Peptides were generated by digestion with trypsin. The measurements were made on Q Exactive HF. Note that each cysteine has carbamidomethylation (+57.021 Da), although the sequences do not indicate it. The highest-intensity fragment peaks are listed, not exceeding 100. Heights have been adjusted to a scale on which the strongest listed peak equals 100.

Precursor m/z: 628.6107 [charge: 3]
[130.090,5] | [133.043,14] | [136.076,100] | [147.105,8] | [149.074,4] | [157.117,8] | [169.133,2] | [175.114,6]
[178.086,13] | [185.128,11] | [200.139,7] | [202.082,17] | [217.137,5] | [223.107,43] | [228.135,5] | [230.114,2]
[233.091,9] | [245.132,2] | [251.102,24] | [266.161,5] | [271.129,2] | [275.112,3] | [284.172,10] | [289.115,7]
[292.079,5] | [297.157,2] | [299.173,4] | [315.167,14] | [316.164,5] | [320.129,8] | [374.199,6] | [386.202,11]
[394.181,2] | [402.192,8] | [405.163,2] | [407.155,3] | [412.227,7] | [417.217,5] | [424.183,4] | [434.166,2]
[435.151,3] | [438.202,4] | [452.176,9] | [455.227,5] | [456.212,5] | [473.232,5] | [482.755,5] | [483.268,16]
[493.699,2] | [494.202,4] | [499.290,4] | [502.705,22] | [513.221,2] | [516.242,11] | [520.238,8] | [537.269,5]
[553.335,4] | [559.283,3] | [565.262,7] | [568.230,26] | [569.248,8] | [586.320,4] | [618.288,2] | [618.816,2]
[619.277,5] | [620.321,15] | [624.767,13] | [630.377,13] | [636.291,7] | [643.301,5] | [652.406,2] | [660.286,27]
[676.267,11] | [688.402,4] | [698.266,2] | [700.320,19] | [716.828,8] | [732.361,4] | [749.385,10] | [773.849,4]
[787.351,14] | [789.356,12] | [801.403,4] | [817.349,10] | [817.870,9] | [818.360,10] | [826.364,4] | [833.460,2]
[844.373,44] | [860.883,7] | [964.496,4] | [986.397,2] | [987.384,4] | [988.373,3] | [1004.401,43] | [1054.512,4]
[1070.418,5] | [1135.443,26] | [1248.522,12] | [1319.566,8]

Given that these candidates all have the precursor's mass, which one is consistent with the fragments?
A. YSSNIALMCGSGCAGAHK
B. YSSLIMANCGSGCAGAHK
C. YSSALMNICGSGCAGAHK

A, i.e. YSSNIALMCGSGCAGAHK. A count of matched b and y ions gives 23 for A, 13 for B and 13 for C.

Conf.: almost certain, 99%
Fragment assignments: 133.04 is immonium C(cam) | 136.08 is immonium Y | 185.13 is internal-IA | 200.14 is internal-NI-CO | 202.08 is internal-SN | 217.14 is internal-LM-CO | 223.11 is a2 | 228.14 is internal-NI | 233.09 is b2-H2O | 245.13 is internal-LM | 251.10 is b2 | 266.16 is y2-H2O | 284.17 is y2 | 289.12 is internal-SSN | 292.08 is internal-MC | 297.16 is internal-SNI-H2O | 299.17 is internal-NIA | 315.17 is internal-SNI | 386.20 is internal-SNIA | 394.18 is y8++ | 405.16 is internal-LMC | 412.23 is y4 | 424.18 is a4 | 434.17 is b4-H2O | 435.15 is b4-NH3 | 452.18 is b4 | 483.27 is y5 | 493.70 is y10-H2O++ | 502.71 is y10++ | 537.27 is a5 | 565.26 is b5 | 568.23 is y11++ | 618.29 is b6-H2O | 619.28 is b6-NH3 | 624.77 is y12++ | 643.30 is y6 | 660.29 is y13++ | 700.32 is y7 | 716.83 is y14++ | 732.36 is b7-NH3 | 749.39 is b7 | 773.85 is y15++ | 787.35 is y8 | 826.36 is y9-H2O | 844.37 is y9 | 860.88 is y17++ | 986.40 is y10-H2O | 987.38 is y10-NH3 | 1004.40 is y10 | 1135.44 is y11 | 1248.52 is y12 | 1319.57 is y13